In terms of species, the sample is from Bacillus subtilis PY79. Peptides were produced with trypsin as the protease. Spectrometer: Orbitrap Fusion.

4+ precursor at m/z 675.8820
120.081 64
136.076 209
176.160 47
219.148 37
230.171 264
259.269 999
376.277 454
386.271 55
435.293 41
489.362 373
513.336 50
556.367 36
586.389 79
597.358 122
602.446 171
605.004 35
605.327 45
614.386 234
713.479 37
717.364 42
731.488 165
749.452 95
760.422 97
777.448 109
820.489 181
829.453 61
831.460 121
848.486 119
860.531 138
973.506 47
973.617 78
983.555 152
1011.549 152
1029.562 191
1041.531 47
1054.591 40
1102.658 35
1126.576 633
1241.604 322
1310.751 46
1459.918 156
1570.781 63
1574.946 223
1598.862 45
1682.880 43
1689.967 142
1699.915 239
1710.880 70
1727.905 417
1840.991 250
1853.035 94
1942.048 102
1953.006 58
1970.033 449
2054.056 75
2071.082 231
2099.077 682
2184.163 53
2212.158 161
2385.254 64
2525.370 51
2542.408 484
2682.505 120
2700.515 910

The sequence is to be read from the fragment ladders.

For precursor m/z 675.8820 and charge 4+: neutral mass 2699.499 Da.

y series, C-terminal end first, starting from the mass of water plus a proton (19.018):
y1 376.277: +357.259 = K(+229.16)
y2 489.362: +113.085 = L/I
y3 602.446: +113.084 = L/I
y4 731.488: +129.042 = E
y5 860.531: +129.043 = E
y6 973.617: +113.086 = L/I
y7 1102.658: +129.041 = E
y8 1459.918: +357.260 = K(+229.16)
y9 1574.946: +115.028 = D
y10 1689.967: +115.021 = maybe D
y11 1853.035: +163.068 = Y
The whole peptide (MH+) lies 847.47 above the last y ion, matching an unassigned stretch

b ladder, read from the N-terminal end, beginning with a proton (1.007):
b1 386.271: +385.264 = R with the terminal +229.16
b3 614.386: +228.115 = a gap that may be D + L/I, or E + V (this step gives no order)
b4 777.448: +163.062 = Y
b5 848.486: +71.038 = A
b6 1011.549: +163.063 = Y
b7 1126.576: +115.027 = maybe D
b8 1241.604: +115.028 = D
b9 1598.862: +357.258 = K(+229.16)
b10 1727.905: +129.043 = E
b11 1840.991: +113.086 = L/I
b12 1970.033: +129.042 = E
b13 2099.077: +129.044 = E
b14 2212.158: +113.081 = L/I
Step from the last b ion to MH+ less water: 470.34 = a gap that may be K(+229.16) + L/I (this step gives no order)

Sequence with mass gaps: [TMT6plex]-R[228.115 Da]YAY[115.027 Da]DK[TMT6plex]ELEELLK[TMT6plex]. L = Leu or Ile.

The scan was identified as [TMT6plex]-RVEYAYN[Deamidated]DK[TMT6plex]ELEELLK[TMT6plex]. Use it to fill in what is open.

Gap 228.115 -> VE (228.111)
Gap 115.027 -> N[Deamidated] (115.027)
Whole peptide: calculated 2699.499 Da, measured 2699.499.

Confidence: confident
What each peak is: y1+ 376.277, y2+ 489.362, y3+ 602.446, y4+ 731.488, y5+ 860.531, y6+ 973.617, y7+ 1102.658, y8+ 1459.918, y9+ 1574.946, y10+ 1689.967, y11+ 1853.035, b1+ 386.271, b3+ 614.386, b4+ 777.448, b5+ 848.486, b6+ 1011.549, b7+ 1126.576, b8+ 1241.604, b9+ 1598.862, b10+ 1727.905, b11+ 1840.991, b12+ 1970.033, b13+ 2099.077, b14+ 2212.158, y4-H2O+ 713.479, b3-NH3+ 597.358, b4-NH3+ 760.422, b5-NH3+ 831.460, b10-NH3+ 1710.880, b12-NH3+ 1953.006, b13-NH3++ 1041.531, a3+ 586.389, a4+ 749.452, a5+ 820.489, a6+ 983.555, a10+ 1699.915, a12+ 1942.048, a13+ 2071.082, a14+ 2184.163, precursor+ 2700.515, int(N[Deamidated]DK[TMT6plex]E) 717.364, imm(Y) 136.076, tag ion 230.171